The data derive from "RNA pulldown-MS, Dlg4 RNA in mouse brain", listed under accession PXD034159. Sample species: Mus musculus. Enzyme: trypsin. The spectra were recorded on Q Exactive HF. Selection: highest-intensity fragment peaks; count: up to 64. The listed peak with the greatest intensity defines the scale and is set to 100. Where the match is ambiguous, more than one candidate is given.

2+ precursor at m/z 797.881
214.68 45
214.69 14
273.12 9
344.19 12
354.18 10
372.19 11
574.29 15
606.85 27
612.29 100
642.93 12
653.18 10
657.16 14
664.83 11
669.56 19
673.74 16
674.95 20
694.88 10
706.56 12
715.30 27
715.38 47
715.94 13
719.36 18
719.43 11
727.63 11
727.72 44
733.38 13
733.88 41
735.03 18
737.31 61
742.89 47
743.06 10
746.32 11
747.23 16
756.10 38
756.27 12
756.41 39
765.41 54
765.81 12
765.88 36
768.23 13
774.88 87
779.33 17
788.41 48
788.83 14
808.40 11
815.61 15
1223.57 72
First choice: TGGGVPGSSSPHPGTGSR, probability 60% / other, probability 40%
Ions assigned: 273.12: b4; 344.19: a5; 354.18: b5-H2O; 372.19: b5; 574.29: y6; 612.29: y13^2+; 808.40: y8; 1223.57: y13